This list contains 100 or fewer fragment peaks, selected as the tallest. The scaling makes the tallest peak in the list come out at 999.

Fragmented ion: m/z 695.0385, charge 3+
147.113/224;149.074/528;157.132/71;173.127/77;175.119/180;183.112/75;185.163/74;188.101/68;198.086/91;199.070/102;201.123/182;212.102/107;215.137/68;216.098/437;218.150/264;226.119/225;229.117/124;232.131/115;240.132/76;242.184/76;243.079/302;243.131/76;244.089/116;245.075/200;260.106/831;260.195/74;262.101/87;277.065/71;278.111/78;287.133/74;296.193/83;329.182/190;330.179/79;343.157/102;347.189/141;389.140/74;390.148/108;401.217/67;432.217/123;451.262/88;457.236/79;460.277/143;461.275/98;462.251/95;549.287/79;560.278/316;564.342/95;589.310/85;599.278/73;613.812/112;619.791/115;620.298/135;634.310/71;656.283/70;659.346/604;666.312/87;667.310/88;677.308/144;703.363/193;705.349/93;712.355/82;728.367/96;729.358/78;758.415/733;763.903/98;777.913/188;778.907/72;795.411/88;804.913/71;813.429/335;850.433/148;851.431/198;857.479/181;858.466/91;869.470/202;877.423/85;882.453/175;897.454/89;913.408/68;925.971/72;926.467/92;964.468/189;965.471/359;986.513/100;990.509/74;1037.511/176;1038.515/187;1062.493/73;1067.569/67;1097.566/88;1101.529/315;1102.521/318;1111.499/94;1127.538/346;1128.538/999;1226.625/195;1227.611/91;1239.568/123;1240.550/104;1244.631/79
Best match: ISLKPSNELDEVVVQQER
Chance of being right: 0.99
Modifications: none
Molecular formula: C89H151N25O32
Mass error: -1.0 ppm
Matched intensity: 23%
Backbone bonds with an ion: 10 of 17
Annotation: y1 +R at 175.119, y3 +QE at 432.217, y4 +Q at 560.278, y5 +V at 659.346, y5++ at 330.179, y6 +V at 758.415, y7 +V at 857.479, y8 +E at 986.513, y12++ at 729.358, b2 +IS at 201.123, b8 at 869.470, b10 +LD at 1097.566, b10++ at 549.287, b11 +E at 1226.625, b11++ at 613.812, y2-NH3 at 287.133, b2-H2O at 183.112, b3-H2O at 296.193, a2 at 173.127, int(PSNELD) at 656.283
Looks chimeric with: MQYNFNEIEAK, charge 2, m/z 693.82; its peaks: y1 at 147.113, y2 at 218.150, b2 at 260.106, y3 at 347.189, y4 at 460.277, y6 at 703.363, y7 at 850.433, y8 at 964.468, y9 at 1127.538

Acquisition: Source species: Maribacter sp. MAR_2009_72. Sample details: strain: MAR_2009_72 (DSM 29384); material: cells; medium: HaHa_100V with 0.3 g/L casamino acids; treatment: galactose; dose: 2 g/L; time: harvest at OD600 0.25. The protease used was trypsin. Precursors were fragmented using HCD; instrument: Q Exactive HF.